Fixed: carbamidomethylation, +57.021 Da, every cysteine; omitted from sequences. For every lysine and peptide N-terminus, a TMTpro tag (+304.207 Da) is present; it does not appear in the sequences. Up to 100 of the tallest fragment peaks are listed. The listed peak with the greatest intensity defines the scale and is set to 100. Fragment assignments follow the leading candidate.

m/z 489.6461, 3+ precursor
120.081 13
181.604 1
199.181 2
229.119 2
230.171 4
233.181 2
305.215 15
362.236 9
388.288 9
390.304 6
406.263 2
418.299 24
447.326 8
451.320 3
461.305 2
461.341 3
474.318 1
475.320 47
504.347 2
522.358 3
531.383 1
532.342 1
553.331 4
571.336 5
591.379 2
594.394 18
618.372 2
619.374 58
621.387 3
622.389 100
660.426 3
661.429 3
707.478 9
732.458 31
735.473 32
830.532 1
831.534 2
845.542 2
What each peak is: 451.320 (y1), 522.358 (y2), 619.374 (y3), 732.458 (y4), 845.542 (y5), 362.236 (b1), 475.320 (b2), 622.389 (b3), 735.473 (b4), 504.347 (y2-H2O), 447.326 (a2), 594.394 (a3), 707.478 (a4), 120.081 (immonium F), 305.215 (cleaved tag)
Best candidate: GLFIID(-h2o)AK
Probability: 90%
Mods: dehydration on D6 | Calculated monoisotopic mass: 1465.9154 Da | Matched intensity: 80% | Cleavages seen: 7 of 7 | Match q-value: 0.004 | Source protein: Peroxiredoxin-2 (Prdx2, Q61171) | Protein positions: 128-135 | Observed mass: 1465.916 Da

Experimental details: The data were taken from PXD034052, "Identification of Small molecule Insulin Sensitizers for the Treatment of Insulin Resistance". Organism(s): Mus musculus. The sample: multiplex: pooled TMTpro-16plex channels of mixed experimental conditions. Protein cleavage by trypsin. Spectra from Orbitrap Eclipse, fragmentation method HCD.